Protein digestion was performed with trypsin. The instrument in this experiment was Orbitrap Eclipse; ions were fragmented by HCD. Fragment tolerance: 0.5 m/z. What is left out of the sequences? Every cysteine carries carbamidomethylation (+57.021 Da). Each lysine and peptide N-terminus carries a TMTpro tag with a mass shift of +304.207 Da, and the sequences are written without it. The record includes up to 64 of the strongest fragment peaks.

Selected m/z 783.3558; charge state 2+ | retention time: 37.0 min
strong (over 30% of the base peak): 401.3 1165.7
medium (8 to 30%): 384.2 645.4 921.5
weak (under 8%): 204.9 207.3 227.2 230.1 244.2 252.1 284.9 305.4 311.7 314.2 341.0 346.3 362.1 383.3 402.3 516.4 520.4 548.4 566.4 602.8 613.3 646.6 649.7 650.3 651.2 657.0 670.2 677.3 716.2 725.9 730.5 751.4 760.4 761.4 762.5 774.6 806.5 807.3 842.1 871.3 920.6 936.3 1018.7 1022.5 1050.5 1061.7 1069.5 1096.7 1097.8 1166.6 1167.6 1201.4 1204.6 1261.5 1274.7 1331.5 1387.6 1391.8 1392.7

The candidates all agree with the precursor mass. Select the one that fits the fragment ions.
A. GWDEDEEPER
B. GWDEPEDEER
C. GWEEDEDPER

C; GWEEDEDPER. Tally of matched b and y ions: 9 for A, 8 for B and 15 for C.

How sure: 99%
Identified fragments:
383.3 y(3)-H2O
384.2 y(3)-NH3
401.3 y(3)
402.3 y(3) isotope
516.4 y(4)
548.4 b(2)
645.4 y(5)
760.4 y(6)
806.5 b(4)
921.5 b(5)
1050.5 b(6)
1165.7 b(7)
1166.6 b(7) isotope
1391.8 b(9)
1392.7 b(9) isotope